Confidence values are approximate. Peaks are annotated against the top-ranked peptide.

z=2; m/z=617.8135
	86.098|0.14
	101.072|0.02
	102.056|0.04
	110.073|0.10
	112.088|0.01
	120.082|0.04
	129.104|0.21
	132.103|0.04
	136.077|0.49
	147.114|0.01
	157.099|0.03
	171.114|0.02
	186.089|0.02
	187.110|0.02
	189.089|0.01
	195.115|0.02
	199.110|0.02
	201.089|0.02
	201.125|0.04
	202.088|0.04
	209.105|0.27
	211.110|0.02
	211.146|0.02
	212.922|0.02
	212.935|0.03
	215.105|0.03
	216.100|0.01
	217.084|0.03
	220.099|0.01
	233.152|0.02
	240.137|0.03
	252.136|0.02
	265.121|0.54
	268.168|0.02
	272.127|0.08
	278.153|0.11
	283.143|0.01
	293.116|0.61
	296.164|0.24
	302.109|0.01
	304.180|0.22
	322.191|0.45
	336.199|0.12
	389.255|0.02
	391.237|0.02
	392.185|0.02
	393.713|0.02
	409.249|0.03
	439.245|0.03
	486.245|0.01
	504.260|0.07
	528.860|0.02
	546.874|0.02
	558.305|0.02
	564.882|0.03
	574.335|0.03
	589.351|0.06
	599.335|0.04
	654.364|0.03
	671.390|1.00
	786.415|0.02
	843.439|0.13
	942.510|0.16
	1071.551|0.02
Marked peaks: 671.390 [y6]; 293.116 [b2]; 265.121 [a2]; 136.077 [imm. Y]; 129.104 [int(VG-CO)]; 942.510 [y9]; 86.098 [imm. L/I]; 843.439 [y8]; 336.199 [y6^2]; 272.127 [int(VGD)]; 132.103 [y1]; 102.056 [imm. E]; 574.335 [y5]; 654.364 [y6-NH3]; 157.099 [int(VG)]; 439.245 [int(PGQR)]; 786.415 [y7]; 392.185 [b3]; 186.089 [int(GQ)]; 101.072 [imm. Q]; 1071.551 [y10]; 389.255 [y3]; 393.713 [y7^2]; 233.152 [y2]; 283.143 [int(PGQ)]; 112.088 [imm. R-NH3]
Proposed peptide: YEVGDPGQRTL (0.99)
PTMs: none
Chemical formula: C53H83N15O19
Calculated mass: 1233.5990 Da
Mass error: +10.9 ppm
Explained intensity: 63%
Bonds covered: 9 of 10
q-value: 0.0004
Source protein: AT-rich interactive domain-containing protein 1A (ARID1A, O14497)
Protein's organism: Homo sapiens
Residues whose order the peaks leave open: G7-Q8

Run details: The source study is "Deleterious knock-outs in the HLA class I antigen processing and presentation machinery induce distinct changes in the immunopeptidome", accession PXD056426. The sample was prepared from Homo sapiens. The study examines how knocking out single genes of the HLA class I antigen processing and presentation machinery (B2M, TAP1, TAP2, TAPBP, IRF2, PDIA3, ERAP1, GANAB, SPPL3, CANX, CALR) in isogenic HAP1 cells changes the presented immunopeptidome compared with wild type cells. Three biological replicates per clone were immunoprecipitated for HLA-I peptides and measured by DDA and DIA, alongside shotgun proteomics. Sample conditions: strain: HAP1; material: cultured cells; extract: HLA class I immunopeptides (W6/32 immunoprecipitation). These are peptides measured without any protease digest. These are HCD spectra acquired on Q Exactive HF.